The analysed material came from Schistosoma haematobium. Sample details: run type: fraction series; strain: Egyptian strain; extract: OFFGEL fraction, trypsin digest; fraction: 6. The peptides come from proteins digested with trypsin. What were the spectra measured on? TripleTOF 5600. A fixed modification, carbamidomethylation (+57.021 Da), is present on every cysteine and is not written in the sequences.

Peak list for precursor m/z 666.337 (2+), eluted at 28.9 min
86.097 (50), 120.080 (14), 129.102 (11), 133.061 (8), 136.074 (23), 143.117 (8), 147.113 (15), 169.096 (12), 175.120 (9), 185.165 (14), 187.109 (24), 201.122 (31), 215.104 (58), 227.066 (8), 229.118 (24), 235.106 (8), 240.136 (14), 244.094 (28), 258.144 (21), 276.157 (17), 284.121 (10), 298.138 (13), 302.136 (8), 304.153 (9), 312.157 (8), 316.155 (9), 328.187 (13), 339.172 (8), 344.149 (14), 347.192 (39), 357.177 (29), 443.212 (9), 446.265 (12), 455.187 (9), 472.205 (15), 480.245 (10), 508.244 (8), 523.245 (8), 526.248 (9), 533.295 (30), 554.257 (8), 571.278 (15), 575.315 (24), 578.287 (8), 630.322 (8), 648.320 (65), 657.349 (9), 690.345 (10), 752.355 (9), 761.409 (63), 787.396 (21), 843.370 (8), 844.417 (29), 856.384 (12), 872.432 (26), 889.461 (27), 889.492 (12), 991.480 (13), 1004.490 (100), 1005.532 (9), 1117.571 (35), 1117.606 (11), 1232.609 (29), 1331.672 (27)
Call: VDIDQLDSVAEK - firm
Modified residues: none
Chemical formula: C56H94N14O23
Calculated monoisotopic mass: 1330.6616 Da
Matched intensity: 71%
Cleavages seen: 11 of 11
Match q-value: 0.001
Order not shown by the fragments: none
Explained peaks:
86.097 50 imm(L/I)
120.080 14 unknown
129.102 11 y1-H2O
133.061 8 unknown
136.074 23 unknown
143.117 8 unknown
147.113 15 y1
169.096 12 unknown
175.120 9 unknown
185.165 14 unknown
187.109 24 a2
201.122 31 int. DI-CO
215.104 58 b2
227.066 8 unknown
229.118 24 int. DI
235.106 8 unknown
240.136 14 unknown
244.094 28 int. DQ
258.144 21 y2-H2O
276.157 17 y2
284.121 10 int. DSV-H2O
298.138 13 unknown
302.136 8 int. DSV
304.153 9 unknown
312.157 8 unknown
316.155 9 y6-NH3 2+
328.187 13 b3
339.172 8 unknown
344.149 14 int. DID
347.192 39 y3
357.177 29 int. IDQ
443.212 9 b4
446.265 12 y4
455.187 9 unknown
472.205 15 int. DIDQ
480.245 10 unknown
508.244 8 unknown
523.245 8 unknown
526.248 9 unknown
533.295 30 y5
554.257 8 b5-NH3
571.278 15 b5
575.315 24 unknown
578.287 8 unknown
630.322 8 y6-H2O
648.320 65 y6
657.349 9 parent-H2O 2+
690.345 10 unknown
752.355 9 unknown
761.409 63 y7
787.396 21 unknown
843.370 8 unknown
844.417 29 unknown
856.384 12 unknown
872.432 26 y8-NH3
889.461 27 y8
889.492 12 unknown
991.480 13 unknown
1004.490 100 y9
1005.532 9 unknown
1117.571 35 y10
1117.606 11 unknown
1232.609 29 y11
1331.672 27 parent